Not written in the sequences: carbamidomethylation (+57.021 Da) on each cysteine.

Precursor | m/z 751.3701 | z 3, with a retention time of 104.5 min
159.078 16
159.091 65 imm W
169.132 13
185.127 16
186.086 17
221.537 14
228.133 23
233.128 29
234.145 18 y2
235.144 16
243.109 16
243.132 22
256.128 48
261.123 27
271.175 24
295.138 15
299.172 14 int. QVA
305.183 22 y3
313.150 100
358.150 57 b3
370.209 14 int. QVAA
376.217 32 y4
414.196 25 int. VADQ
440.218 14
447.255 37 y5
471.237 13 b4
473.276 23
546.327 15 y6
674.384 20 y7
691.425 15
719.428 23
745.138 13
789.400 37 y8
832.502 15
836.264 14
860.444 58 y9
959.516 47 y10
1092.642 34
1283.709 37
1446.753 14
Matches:
- NGWLMASELGAYVADQVAAASK - 0.99
Mods: none
Error: -2.6 ppm
Explained intensity: 44%
Bond coverage: 11 of 21
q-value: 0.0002
Species: Nitrospira moscoviensis
Precursor neutral mass: 2251.088 Da
Residues the ladder does not order: N1-W3, M5-Y12, S21-K22

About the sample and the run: The specimen is from Nitrospira moscoviensis. The sample: run type: fraction series; strain: M-1; genome: NZ_CP011801.1; material: cells; medium: NOB mineral salts medium with nitrite; setting: membrane bioreactor, steady state; extract: soluble protein fraction, high pH reversed-phase fractionated; fraction: high pH fraction 7. Protein digestion was performed with trypsin. These spectra were measured on Q Exactive.